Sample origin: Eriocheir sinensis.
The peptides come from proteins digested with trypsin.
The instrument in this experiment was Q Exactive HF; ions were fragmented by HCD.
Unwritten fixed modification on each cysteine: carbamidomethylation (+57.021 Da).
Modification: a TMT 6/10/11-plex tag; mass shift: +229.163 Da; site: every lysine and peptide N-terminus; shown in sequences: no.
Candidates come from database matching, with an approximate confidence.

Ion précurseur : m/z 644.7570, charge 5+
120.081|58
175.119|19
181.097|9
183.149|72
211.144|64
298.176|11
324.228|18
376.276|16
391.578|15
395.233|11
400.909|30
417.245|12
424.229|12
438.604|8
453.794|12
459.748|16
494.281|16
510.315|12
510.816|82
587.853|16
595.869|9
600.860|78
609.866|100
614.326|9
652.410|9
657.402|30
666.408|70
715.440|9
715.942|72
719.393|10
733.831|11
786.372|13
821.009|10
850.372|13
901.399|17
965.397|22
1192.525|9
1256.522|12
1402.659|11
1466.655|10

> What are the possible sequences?
KVGYNPTIVPILPISGFN(+0.98)GDNM(+15.99)LER
Match confidence: secure, 98%

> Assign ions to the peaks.
120.081 (immonium F); 175.119 (y1+); 183.149 (int. PI-CO); 211.144 (int. PI); 298.176 (int. PIS); 324.228 (int. PIL); 417.245 (y3+); 453.794 (b4++); 510.816 (b5++); 600.860 (b7-H2O++); 609.866 (b7++); 614.326 (y5-CH4SO+); 657.402 (b8-H2O++); 666.408 (b8++); 715.942 (b9++); 733.831 (y13++); 786.372 (y7-CH4SO+); 821.009 (b11++); 850.372 (y7+); 901.399 (y8-CH4SO+); 965.397 (y8+); 1192.525 (y11-CH4SO+); 1256.522 (y11+); 1402.659 (y13-CH4SO+); 1466.655 (y13+)

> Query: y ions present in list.
y1, y3, y7, y8, y11 and y13.

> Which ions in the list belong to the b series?
b4, b5, b7, b8, b9 and b11.

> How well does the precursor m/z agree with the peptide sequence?
Theory gives m/z 644.7556; the error is then +2.2 ppm.